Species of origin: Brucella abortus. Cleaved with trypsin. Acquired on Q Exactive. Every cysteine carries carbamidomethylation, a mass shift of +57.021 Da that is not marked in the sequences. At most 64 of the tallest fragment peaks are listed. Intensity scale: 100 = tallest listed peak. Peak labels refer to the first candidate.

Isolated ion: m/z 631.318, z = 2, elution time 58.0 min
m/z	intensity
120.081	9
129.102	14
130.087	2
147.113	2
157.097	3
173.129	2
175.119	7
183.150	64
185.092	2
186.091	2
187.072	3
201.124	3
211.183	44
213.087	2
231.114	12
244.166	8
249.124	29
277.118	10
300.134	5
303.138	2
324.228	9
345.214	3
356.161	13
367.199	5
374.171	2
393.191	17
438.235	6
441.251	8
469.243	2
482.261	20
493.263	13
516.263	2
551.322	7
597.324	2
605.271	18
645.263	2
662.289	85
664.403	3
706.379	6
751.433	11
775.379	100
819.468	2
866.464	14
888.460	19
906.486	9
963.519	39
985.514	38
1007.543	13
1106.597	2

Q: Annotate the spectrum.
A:
120.08 imm F
175.12 y1
185.09 internal PD-28
213.09 internal PD
249.12 a2
277.12 b2
303.14 y5^2+
324.23 internal PIL
356.16 b3-18
374.17 b3
393.19 y3
469.24 b4-18
493.26 y9^2+
605.27 y5
645.26 y6-17
662.29 y6
775.38 y7
888.46 y8
985.51 y9

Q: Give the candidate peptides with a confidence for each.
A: EFPILGPDSMR (99%)
Another precursor seems to contribute: ADLPDSLLAGYK/2 at m/z 631.84, with y1 147.11, b2 187.07, y3 367.20, y4 438.24, y5 551.32, y6 664.40, y7 751.43, y8 866.46, y9 963.52